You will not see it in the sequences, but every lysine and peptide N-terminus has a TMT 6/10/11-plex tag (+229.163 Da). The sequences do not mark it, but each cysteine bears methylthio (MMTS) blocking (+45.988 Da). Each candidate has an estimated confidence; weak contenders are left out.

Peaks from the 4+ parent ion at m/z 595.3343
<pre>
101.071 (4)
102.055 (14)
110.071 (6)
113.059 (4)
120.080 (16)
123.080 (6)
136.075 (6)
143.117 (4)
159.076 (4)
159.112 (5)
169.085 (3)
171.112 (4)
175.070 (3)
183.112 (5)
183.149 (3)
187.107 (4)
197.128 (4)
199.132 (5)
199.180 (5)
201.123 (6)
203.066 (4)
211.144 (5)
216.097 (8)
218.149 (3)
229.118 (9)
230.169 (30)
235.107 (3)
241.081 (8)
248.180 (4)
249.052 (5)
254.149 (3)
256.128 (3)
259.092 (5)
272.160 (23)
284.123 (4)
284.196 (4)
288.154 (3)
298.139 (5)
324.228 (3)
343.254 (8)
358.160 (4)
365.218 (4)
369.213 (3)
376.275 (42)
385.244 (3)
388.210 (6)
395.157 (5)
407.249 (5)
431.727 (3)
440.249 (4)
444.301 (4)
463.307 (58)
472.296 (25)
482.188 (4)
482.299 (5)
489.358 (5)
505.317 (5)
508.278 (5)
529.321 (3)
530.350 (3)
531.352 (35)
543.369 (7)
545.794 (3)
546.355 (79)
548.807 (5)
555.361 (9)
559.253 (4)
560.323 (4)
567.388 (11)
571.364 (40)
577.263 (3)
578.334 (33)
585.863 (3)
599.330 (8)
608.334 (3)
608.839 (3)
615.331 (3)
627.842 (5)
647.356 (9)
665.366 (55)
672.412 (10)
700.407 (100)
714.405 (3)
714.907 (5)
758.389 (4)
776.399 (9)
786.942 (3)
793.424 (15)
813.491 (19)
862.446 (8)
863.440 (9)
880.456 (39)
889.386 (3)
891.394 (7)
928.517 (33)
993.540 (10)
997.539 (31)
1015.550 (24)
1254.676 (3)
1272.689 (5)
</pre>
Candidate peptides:
1) LQ(+0.98)VELDSVTGLLSQSDSK | very strong
Formula: C97[13C]8H178N22[15N]2O37
Theoretical neutral mass: 2377.2994 Da
Precursor mass error: +3.7 ppm
Share of listed intensity explained: 67%
Backbone bonds with an ion: 15 of 17
Protein: Myosin-9 (Myh9, Q8VDD5)
Protein positions: 1278-1295
Species: Mus musculus
Measured neutral mass: 2377.308 Da
Stretches of unproven order: V8-G10
Fragment matches:
700.407	b4
463.307	y2
665.366	y4
376.275	y1
571.364	b3
880.456	y6
578.334	y3
928.517	b6
997.539	b7-H2O
230.169	tag ion
472.296	b2
1015.550	b7
272.160	int. TGL
813.491	b5
793.424	y5
102.055	imm E
672.412	a4
993.540	y7
776.399	y5-NH3
647.356	y4-H2O
229.118	int. Q(+0.98)V
216.097	int. SQ
862.446	y6-H2O
343.254	b1
543.369	a3
388.210	y5-H2O++
201.123	int. VT
159.112	int. SV-CO
1272.689	b10
183.112	int. VT-H2O
203.066	int. DS
143.117	int. GL-CO
560.323	y3-H2O
101.071	imm Q
444.301	a2
159.076	int. TG
171.112	int. GL
284.196	int. GLL
187.107	int. SV
358.160	int. Q(+0.98)VE
288.154	int. SVT
175.070	int. DS-CO
1254.676	b10-H2O
254.149	int. TGL-H2O
385.244	int. TGLL
431.727	y6-H2O++

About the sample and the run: The analysed material came from Mus musculus. Experimental condition: strain: C57BL/6J; material: quadriceps muscle; extract: TiO2 phosphopeptide enrichment (acetyl-lysine flow-through); sex: female; mixed groups: young, aged, aged + Corylin, pooled reference. For digestion, trypsin was used. Measurements were performed with Orbitrap Fusion Lumos as the instrument.